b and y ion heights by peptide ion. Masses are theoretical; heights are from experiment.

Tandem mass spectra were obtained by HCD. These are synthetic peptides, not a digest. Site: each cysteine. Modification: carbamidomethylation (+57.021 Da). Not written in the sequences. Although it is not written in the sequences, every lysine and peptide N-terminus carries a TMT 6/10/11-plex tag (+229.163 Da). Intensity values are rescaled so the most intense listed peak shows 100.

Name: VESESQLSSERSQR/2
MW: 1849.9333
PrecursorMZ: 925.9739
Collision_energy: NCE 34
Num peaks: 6
175.119 100 y1
458.281 100 b2
546.311 50 y4
674.356 50 b4
697.337 100 y12++
838.918 100 b13++

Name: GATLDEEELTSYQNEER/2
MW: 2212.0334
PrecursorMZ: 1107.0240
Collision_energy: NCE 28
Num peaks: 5
175.119 33 y1
304.162 33 y2
687.387 100 b5
1074.515 33 b8
1526.661 33 y12

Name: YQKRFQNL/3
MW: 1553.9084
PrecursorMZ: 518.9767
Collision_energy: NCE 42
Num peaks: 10
132.102 20 y1
246.145 12 y2
393.234 61 b1
439.779 100 b3++
517.819 10 y6++
521.292 32 b2
581.848 15 y7++
591.363 46 b5++
655.393 10 b6++
677.373 12 y5

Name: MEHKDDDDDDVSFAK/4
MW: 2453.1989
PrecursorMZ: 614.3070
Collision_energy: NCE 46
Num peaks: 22
314.160 9 b3++
328.862 3 b4+++
361.211 15 b1
367.204 10 b5+++
376.276 72 y1
405.546 16 b6+++
443.888 15 b7+++
447.313 100 y2
482.231 13 b8+++
490.253 40 b2
492.789 11 b4++
520.573 6 b9+++
550.302 14 b5++
558.915 5 b10+++
594.381 28 y3
607.816 15 b6++
627.312 8 b3
665.329 13 b7++
681.413 33 y4
722.843 12 b8++
780.356 13 b9++
837.870 27 b10++

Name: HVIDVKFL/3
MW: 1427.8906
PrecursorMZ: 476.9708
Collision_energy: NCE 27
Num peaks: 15
132.102 2 y1
233.652 7 b2++
279.170 27 y2
290.194 16 b3++
347.708 55 b4++
367.229 22 b1
397.242 7 b5++
466.298 42 b2
575.871 100 b6++
579.382 5 b3
636.428 27 y3
649.405 9 b7++
694.409 16 b4
735.497 7 y4
850.524 18 y5

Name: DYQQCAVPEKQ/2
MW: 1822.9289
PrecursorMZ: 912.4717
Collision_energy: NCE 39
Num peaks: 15
147.076 1 y1
345.197 100 b1
504.334 31 y2
508.260 33 b2
633.377 6 y3
636.319 34 b3
730.430 82 y4
764.378 22 b4
829.498 7 y5
900.535 3 y6
924.408 30 b5
995.445 28 b6
1060.566 3 y7
1094.514 14 b7
1320.609 1 b9

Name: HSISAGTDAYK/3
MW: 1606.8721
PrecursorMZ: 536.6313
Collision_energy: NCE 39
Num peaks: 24
227.634 6 b2++
284.176 9 b3++
327.692 34 b4++
363.211 13 b5++
367.229 23 b1
376.276 96 y1
391.722 21 b6++
442.245 3 b7++
454.261 44 b2
477.758 2 y7++
499.759 18 b8++
535.277 1 b9++
539.339 100 y2
567.345 30 b3
610.376 45 y3
654.377 26 b4
725.403 39 y4
782.436 14 b6
826.451 5 y5
883.472 8 y6
954.509 1 y7
998.510 4 b8
1041.541 1 y8
1069.548 1 b9

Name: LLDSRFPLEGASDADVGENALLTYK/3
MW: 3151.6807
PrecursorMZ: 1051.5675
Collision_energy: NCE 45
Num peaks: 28
343.254 54 b1
376.276 72 y1
407.753 13 b5++
456.338 24 b2
481.287 2 b6++
529.813 3 b7++
539.339 52 y2
571.365 100 b3
586.355 4 b8++
640.387 55 y3
650.877 14 b9++
658.397 10 b4
679.388 7 b10++
714.906 7 b11++
753.471 33 y4
758.422 4 b12++
814.498 10 b5
815.936 40 b13++
851.454 6 b14++
866.555 10 y5
908.968 42 b15++
958.502 5 b16++
987.013 5 b17++
1108.555 4 b19++
1300.746 4 b9
1357.768 3 b10
1630.864 6 b13
1816.928 4 b15

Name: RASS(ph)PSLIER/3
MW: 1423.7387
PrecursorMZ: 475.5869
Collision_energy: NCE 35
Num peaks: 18
175.119 47 y1
193.639 10 b1++
229.158 5 b2++
265.668 2 y4++
272.674 19 b3++
304.162 8 y2
356.173 5 b4++
357.711 8 y6++
386.271 2 b1
417.246 27 y3
457.308 1 b2
504.757 3 b7++
530.330 22 y4
544.340 1 b3
561.299 4 b8++
617.362 21 y5
625.821 3 b9++
714.414 100 y6